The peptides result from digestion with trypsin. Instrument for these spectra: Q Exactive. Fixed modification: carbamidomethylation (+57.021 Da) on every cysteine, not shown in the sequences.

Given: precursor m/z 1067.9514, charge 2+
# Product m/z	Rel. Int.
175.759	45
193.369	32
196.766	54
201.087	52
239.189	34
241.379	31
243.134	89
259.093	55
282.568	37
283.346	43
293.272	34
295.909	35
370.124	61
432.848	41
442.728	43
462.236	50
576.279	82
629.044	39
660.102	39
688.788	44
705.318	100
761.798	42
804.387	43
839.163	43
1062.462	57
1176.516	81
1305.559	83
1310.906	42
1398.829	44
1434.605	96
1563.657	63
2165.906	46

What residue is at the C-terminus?
K, that is, lysine.

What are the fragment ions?
201.087 is EA internal | 243.134 is b2 | 259.093 is EE internal | 462.236 is y3 | 576.279 is y5 | 705.318 is y6 | 804.387 is y7 | 1176.516 is y11 | 1305.559 is y12 | 1434.605 is y13 | 1563.657 is y14

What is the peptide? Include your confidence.
  LEEEAEEEGGEEVEGGWEK (99%)

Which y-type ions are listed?
y3, y5, y6, y7, y11, y12, y13 and y14.

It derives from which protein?
Eukaryotic translation initiation factor 3 subunit C (EIF3C, E6ZH39), residues 286 to 304.